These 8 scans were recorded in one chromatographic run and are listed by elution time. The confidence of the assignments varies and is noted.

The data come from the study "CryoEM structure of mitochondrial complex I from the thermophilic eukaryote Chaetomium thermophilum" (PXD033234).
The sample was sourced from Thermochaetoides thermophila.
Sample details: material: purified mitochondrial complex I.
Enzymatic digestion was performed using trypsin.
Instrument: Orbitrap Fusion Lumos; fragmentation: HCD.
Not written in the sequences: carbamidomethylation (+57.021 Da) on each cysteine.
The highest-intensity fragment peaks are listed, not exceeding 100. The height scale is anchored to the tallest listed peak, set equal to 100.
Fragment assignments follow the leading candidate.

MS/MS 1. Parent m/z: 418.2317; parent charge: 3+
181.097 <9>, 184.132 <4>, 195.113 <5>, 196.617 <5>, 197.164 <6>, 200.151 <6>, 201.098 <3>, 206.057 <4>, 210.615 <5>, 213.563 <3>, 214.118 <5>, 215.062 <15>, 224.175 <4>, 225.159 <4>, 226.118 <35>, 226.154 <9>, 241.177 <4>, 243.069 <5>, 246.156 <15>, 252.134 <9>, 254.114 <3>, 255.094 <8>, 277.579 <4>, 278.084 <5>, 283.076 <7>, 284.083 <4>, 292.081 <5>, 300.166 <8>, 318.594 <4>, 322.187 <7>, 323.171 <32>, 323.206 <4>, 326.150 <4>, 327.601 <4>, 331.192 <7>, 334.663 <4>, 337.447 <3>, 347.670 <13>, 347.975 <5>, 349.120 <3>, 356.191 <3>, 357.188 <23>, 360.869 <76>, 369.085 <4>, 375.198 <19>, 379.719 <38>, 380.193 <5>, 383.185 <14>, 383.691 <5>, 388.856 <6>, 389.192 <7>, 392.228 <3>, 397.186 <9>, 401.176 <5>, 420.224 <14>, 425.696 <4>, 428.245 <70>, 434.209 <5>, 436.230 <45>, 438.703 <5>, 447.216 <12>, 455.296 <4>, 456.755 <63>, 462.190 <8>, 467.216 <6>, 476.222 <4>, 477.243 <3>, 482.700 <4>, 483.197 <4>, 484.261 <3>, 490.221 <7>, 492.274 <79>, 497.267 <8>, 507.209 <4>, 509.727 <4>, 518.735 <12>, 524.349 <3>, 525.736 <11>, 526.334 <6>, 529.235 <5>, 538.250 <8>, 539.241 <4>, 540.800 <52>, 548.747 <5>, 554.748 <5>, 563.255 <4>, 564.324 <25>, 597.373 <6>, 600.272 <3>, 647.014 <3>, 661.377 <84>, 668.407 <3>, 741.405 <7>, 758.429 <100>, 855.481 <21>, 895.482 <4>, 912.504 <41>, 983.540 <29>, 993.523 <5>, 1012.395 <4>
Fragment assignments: 322.187 y2 +FR, 436.230 y3 +N, 564.324 y4 +K, 661.377 y5 +P, 331.192 y5 2+, 758.429 y6 +P, 379.719 y6 2+, 855.481 y7 +P, 428.245 y7 2+, 912.504 y8 +G, 456.755 y8 2+, 983.540 y9 +A, 492.274 y9 2+, 540.800 y10 2+ +P, 360.869 y10 3+, 741.405 y6-NH3, 895.482 y8-NH3, 252.134 b3-H2O, 323.171 b4-H2O, 380.193 b5-H2O, 477.243 b6-H2O, 195.113 internal-PP, 226.118 internal-PAG, 226.154 internal-PK, 323.206 internal-PPK, 420.224 internal-PAGPP
Candidates:
1. ATPAGPPPKNFR (99%)
Chemical formula: C57H89N17O15; Error: +0.7 ppm; Matched intensity: 66%; Protein's organism: Chaetomium thermophilum

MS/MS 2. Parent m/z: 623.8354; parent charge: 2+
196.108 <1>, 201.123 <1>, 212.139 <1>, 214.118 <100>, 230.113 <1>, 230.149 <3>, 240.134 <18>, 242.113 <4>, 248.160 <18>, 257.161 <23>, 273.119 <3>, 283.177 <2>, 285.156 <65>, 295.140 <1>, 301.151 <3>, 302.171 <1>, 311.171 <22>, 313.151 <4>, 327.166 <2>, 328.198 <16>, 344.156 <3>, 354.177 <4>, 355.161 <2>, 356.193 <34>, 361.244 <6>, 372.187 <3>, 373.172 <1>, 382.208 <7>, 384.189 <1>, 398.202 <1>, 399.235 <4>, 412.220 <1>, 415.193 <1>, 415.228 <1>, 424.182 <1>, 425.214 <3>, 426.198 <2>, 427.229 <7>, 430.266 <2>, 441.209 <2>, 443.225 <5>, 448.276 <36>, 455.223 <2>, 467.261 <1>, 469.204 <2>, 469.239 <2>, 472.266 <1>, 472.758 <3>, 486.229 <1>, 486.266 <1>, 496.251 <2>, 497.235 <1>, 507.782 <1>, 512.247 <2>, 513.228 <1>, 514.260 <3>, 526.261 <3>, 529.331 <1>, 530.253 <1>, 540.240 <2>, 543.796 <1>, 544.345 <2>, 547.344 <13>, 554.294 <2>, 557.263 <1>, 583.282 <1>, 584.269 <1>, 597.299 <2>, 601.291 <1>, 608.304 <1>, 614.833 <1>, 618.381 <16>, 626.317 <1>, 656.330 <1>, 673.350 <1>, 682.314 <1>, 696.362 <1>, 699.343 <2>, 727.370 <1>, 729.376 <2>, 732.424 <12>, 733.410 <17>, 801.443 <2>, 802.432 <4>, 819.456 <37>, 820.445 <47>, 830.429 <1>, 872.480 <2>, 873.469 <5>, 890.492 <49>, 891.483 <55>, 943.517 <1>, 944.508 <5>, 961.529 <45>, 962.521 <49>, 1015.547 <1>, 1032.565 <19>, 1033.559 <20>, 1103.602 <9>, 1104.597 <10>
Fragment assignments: 248.160 y2 +TK, 361.244 y3 +I, 448.276 y4 +S, 547.344 y5 +V, 618.381 y6 +A, 732.424 y7 +N, 819.456 y8 +S, 890.492 y9 +A, 961.529 y10 +A, 1032.565 y11 +A, 1103.602 y12 +A, 214.118 b3 +AAA, 285.156 b4 +A, 356.193 b5 +A, 427.229 b6 +A, 514.260 b7 +S, 699.343 b9 +NA, 230.149 y2-H2O, 430.266 y4-H2O, 529.331 y5-H2O, 801.443 y8-H2O, 802.432 y8-NH3, 872.480 y9-H2O, 873.469 y9-NH3, 943.517 y10-H2O, 944.508 y10-NH3, 472.266 y10-H2O 2+, 472.758 y10-NH3 2+, 1015.547 y11-NH3, 507.782 y11-H2O 2+, 543.796 y12-NH3 2+, 196.108 b3-H2O, 496.251 b7-H2O, 682.314 b9-NH3, 257.161 a4, 328.198 a5, 399.235 a6, 486.266 a7, 614.833 prec-NH3 2+, 201.123 internal-SI, 230.113 internal-AAS, 273.119 internal-ASN, 301.151 internal-AAAS, 302.171 internal-SIT, 344.156 internal-AASN, 372.187 internal-SNAV, 1104.597 y12 13C
Candidates:
1. AAAAAASNAVSITK as its M+1 isotope (80%)
2. AAAAAASN(+0.98)AVSITK (5%)
A deamidated peptide is hard to tell from a heavier isotope of the unmodified one.
Protein's organism: Chaetomium thermophilum

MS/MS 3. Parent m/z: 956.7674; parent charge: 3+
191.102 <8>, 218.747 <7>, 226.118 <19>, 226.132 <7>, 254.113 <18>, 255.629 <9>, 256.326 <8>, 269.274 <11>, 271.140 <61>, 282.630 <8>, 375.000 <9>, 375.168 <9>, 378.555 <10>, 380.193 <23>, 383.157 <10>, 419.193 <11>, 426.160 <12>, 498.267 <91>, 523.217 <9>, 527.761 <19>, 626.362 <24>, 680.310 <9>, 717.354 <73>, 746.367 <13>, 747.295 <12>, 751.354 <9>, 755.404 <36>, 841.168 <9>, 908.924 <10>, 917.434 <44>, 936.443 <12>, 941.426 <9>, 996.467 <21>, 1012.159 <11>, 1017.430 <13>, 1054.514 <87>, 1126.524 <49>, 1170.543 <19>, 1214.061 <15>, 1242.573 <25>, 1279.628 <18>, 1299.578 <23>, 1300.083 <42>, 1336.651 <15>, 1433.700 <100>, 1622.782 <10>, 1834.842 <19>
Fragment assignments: 498.267 y4, 626.362 y5 +K, 755.404 y6 +E, 1054.514 y9 +PSD, 527.761 y9 2+, 1279.628 y11 +PQ, 1336.651 y12 +G, 1433.700 y13 +P, 717.354 y13 2+, 917.434 y17 2+, 996.467 y19 2+ +GT, 1126.524 y21 2+ +PY, 1299.578 y25 2+, 271.140 b3 +NGV, 908.924 y17-NH3 2+, 254.113 b3-NH3, 426.160 b5-NH3, 1017.430 b11-H2O, 226.118 internal-PQ, 380.193 internal-PGPQ, 419.193 internal-PYGT, 1300.083 y25 2+ 13C
Candidates:
1. NGVN(+0.98)GSSPYGTPDSTPGPQPSDEKPPER (90%)
Chemical formula: C120H182N34O48; Error: -1.5 ppm; Matched intensity: 74%; Protein's organism: Chaetomium thermophilum

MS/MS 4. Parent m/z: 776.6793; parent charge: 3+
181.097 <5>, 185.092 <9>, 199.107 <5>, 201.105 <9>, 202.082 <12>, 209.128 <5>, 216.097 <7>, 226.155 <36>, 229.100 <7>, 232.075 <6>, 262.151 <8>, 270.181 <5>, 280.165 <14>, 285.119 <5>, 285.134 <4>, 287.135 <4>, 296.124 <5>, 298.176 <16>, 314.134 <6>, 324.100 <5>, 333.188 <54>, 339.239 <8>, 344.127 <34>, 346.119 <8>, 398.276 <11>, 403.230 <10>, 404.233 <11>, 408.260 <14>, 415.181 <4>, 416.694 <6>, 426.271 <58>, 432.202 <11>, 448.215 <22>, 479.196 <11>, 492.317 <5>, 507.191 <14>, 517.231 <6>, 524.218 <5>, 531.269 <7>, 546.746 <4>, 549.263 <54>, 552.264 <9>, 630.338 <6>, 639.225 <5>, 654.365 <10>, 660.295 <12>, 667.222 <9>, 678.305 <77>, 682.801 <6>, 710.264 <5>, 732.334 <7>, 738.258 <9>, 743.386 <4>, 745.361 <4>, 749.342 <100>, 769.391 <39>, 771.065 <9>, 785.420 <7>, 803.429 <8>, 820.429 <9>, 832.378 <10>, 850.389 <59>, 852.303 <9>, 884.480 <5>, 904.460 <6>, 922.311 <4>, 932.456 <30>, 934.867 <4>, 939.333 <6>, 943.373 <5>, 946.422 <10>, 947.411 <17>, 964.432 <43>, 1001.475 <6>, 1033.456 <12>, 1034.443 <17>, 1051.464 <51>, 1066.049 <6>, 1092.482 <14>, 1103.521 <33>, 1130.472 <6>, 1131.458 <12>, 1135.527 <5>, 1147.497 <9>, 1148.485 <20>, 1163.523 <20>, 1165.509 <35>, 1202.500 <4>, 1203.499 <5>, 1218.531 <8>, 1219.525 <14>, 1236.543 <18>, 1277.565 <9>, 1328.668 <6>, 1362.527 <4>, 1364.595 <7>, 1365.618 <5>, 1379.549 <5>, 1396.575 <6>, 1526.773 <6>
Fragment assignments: 262.151 y2 +SR, 333.188 y3 +A, 448.215 y4 +D, 549.263 y5 +T, 678.305 y6 +E, 749.342 y7 +A, 850.389 y8 +T, 964.432 y9 +N, 1051.464 y10 +S, 1165.509 y11 +N, 1236.543 y12 +A, 1396.575 y13 +C, 226.155 b2 +KP, 426.271 b4 +SI, 654.365 b6 +PM, 769.391 b7 +D, 932.456 b8 +Y, 1092.482 b9 +C, 546.746 b9 2+, 1163.523 b10 +A, 1277.565 b11 +N, 1364.595 b12 +S, 682.801 b12 2+, 216.097 y4-NH3 2+, 660.295 y6-H2O, 832.378 y8-H2O, 416.694 y8-H2O 2+, 946.422 y9-H2O, 947.411 y9-NH3, 1033.456 y10-H2O, 1034.443 y10-NH3, 517.231 y10-H2O 2+, 1147.497 y11-H2O, 1148.485 y11-NH3, 1218.531 y12-H2O, 1219.525 y12-NH3, 1379.549 y13-NH3, 943.373 y17-NH3 2+, 209.128 b2-NH3, 408.260 b4-H2O, 398.276 a4, 904.460 a8, 1135.527 a10, 185.092 internal-PS, 201.105 internal-PM-CO, 202.082 internal-NS, 229.100 internal-PM, 232.075 internal-CA, 280.165 internal-PSI-H2O, 287.135 internal-NTA, 298.176 internal-PSI, 324.100 internal-YC, 344.127 internal-PMD, 346.119 internal-CAN, 507.191 internal-PMDY, 667.222 internal-PMDYC, 738.258 internal-PMDYCA
Candidates:
1. KPSIPMDYCANSNTAETDASR (99%)
Chemical formula: C94H150N28O37S2; Error: +0.1 ppm; Matched intensity: 79%; Protein's organism: Chaetomium thermophilum

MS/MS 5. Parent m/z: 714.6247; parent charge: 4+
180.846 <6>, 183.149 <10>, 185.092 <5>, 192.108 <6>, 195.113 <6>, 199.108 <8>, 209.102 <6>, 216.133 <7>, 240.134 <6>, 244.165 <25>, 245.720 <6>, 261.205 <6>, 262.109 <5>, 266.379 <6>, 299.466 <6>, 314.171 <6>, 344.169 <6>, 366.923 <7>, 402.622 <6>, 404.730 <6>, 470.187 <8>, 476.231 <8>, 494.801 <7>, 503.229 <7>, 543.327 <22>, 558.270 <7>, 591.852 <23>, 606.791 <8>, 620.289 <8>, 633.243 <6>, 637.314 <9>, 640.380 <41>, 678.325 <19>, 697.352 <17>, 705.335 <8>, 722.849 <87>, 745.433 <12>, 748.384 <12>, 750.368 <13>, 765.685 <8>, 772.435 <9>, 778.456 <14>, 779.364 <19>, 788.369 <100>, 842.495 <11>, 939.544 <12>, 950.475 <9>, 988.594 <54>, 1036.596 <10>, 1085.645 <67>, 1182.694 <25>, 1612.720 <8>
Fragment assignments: 244.165 y2 +PK, 778.456 y7, 988.594 y9 +PI, 494.801 y9 2+, 1085.645 y10 +P, 543.327 y10 2+, 1182.694 y11 +P, 591.852 y11 2+, 640.380 y12 2+ +P, 620.289 b6, 748.384 b7 +K, 722.849 b15 2+, 788.369 b16 2+ +M, 558.270 b17 3+ +P, 240.134 b2-H2O, 678.325 b14-H2O 2+, 779.364 b16-H2O 2+, 185.092 internal-PS, 195.113 internal-PP, 216.133 internal-SK
Candidates:
1. KETSSSKPDGPSATAMPPPPIGQIVHPK as its M+1 isotope (90%)
Chemical formula: C125H204N34O40S; Matched intensity: 68%; Protein's organism: Chaetomium thermophilum

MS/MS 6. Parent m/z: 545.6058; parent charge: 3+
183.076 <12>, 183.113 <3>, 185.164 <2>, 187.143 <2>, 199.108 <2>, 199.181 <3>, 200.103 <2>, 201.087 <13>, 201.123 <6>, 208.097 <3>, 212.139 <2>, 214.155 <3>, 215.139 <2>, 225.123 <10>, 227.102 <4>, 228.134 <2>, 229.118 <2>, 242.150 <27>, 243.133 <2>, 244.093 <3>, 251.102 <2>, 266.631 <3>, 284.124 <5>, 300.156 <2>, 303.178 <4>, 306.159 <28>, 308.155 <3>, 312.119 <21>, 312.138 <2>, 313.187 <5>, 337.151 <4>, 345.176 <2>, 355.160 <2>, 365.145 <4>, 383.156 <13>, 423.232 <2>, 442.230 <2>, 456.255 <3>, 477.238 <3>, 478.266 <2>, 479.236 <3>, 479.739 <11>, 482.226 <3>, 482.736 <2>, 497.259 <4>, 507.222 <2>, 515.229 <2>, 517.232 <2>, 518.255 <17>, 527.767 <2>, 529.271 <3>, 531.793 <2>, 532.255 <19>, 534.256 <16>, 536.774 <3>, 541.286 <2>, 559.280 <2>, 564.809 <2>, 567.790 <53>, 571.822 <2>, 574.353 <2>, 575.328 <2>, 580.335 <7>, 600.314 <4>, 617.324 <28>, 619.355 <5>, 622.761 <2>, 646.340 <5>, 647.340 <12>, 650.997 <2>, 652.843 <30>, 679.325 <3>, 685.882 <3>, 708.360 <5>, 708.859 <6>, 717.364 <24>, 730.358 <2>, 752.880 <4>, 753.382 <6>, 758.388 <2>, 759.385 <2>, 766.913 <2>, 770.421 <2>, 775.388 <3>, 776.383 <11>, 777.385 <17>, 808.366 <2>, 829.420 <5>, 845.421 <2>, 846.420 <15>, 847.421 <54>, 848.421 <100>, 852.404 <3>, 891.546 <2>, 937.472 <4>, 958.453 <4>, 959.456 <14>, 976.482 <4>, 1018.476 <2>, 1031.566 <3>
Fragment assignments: 306.159 y2 +MR, 532.255 y4 +PE, 266.631 y4 2+, 679.325 y5 +F, 808.366 y6 +E, 482.736 y7 2+ +R, 518.255 y8 2+ +A, 567.790 y9 2+ +V, 617.324 y10 2+ +V, 652.843 y11 2+ +A, 717.364 y12 2+ +E, 752.880 y13 2+ +A, 201.087 b2 +EA, 515.229 y4-NH3, 1018.476 y8-NH3, 559.280 y9-NH3 2+, 708.360 y12-H2O 2+, 183.076 b2-H2O, 312.119 b3-H2O, 383.156 b4-H2O, 482.226 b5-H2O, 937.472 b9-H2O, 300.156 internal-EAV, 456.255 internal-VARE, 708.859 y12-H2O 2+ 13C, 753.382 y13 2+ 13C
Candidates:
1. EAEAVVAREFPEMR as its M+1 isotope (99%)
Chemical formula: C70H112N20O23S; Matched intensity: 40%; Protein's organism: Chaetomium thermophilum

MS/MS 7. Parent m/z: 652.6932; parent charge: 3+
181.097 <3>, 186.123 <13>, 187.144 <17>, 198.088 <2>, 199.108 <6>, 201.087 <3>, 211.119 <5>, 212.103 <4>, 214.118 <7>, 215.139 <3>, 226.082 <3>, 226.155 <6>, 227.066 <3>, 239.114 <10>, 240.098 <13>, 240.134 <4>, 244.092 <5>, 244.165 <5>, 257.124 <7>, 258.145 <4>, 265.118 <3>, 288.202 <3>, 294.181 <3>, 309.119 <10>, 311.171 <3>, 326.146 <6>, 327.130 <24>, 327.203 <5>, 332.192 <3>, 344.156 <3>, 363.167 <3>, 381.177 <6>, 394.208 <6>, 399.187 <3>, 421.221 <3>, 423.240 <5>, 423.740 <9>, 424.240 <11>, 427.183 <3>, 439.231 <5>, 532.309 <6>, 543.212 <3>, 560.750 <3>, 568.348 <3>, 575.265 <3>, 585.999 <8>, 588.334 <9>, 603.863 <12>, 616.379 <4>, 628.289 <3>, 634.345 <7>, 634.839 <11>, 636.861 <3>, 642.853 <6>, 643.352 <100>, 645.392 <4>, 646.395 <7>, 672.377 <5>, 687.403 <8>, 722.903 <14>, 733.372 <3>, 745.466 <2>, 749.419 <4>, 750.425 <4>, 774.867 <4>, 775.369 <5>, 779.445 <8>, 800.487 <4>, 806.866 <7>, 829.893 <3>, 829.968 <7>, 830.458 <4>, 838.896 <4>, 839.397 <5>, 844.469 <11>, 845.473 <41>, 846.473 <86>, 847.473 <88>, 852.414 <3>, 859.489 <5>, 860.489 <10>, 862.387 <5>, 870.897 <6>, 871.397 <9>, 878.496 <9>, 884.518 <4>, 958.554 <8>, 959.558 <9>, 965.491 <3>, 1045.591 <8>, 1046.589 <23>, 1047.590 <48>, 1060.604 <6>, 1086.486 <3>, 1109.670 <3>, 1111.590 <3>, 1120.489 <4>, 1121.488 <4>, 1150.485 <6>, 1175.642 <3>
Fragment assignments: 588.334 y5, 687.403 y6 +V, 800.487 y7 +I, 958.554 y9 +SA, 636.861 y12 2+ +ADK, 672.377 y13 2+ +A, 722.903 y14 2+ +T, 779.445 y15 2+ +L, 829.968 y16 2+ +T, 878.496 y17 2+ +P, 585.999 y17 3+, 201.087 b2 +EA, 399.187 b4 +PT, 258.145 y2-NH3, 381.177 b4-H2O, 852.414 b9-H2O, 959.558 y9 13C
Candidates:
1. EAPTLTAADKSAIVAELQK (90%)
Chemical formula: C85H146N22O30; Error: +0.1 ppm; Matched intensity: 12%; Protein's organism: Chaetomium thermophilum

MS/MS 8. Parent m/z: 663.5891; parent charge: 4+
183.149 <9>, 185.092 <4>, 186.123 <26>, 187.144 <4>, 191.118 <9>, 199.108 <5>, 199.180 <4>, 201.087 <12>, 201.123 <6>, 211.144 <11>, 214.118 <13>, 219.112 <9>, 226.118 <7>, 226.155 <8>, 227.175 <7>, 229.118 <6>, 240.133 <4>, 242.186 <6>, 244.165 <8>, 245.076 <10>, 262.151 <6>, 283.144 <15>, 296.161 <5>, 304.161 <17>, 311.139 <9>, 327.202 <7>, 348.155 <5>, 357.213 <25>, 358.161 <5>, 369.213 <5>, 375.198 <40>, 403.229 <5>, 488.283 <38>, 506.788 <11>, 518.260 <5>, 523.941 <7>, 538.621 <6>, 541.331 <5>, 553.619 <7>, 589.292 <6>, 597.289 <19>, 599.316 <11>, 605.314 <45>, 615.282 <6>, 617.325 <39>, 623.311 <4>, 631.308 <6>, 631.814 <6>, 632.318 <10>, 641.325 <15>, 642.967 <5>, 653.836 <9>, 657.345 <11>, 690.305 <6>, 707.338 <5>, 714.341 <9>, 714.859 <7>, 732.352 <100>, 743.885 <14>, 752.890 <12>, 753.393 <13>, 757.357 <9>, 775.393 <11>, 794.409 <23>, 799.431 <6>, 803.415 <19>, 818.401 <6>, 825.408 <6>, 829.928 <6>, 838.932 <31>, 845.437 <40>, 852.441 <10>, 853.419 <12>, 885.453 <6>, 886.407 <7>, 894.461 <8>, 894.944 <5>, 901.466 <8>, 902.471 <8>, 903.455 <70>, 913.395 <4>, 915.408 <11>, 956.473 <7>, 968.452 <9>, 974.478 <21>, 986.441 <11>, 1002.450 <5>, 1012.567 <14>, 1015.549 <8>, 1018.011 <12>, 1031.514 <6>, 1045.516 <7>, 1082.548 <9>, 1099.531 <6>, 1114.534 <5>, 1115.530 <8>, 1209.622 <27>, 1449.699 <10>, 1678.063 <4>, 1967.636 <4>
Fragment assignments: 304.161 y2 +ER, 375.198 y3 +A, 488.283 y4 +L, 617.325 y5 +E, 732.352 y6 +D, 845.437 y7 +I, 974.478 y8 +E, 1045.516 y9 +A, 242.186 b2 +KI, 357.213 b3 +D, 1209.622 b10, 605.314 b10 2+, 653.836 b11 2+ +P, 752.890 b13 2+ +PT, 803.415 b14 2+ +T, 838.932 b15 2+ +A, 903.455 b16 2+ +E, 599.316 y5-H2O, 714.341 y6-H2O, 956.473 y8-H2O, 743.885 b13-H2O 2+, 794.409 b14-H2O 2+, 829.928 b15-H2O 2+, 894.944 b16-NH3 2+, 199.108 internal-PT, 201.087 internal-AE, 201.123 internal-ID-CO, 226.118 internal-QP, 229.118 internal-ID, 245.076 internal-DE, 296.161 internal-PPT, 358.161 internal-EID, 597.289 internal-PPTTAE, 753.393 b13 2+ 13C
Candidates:
1. KIDPDENRLQPPTTAEIDELAER as its M+1 isotope (99%)
Chemical formula: C112H184N32O42; Matched intensity: 57%; Protein's organism: Chaetomium thermophilum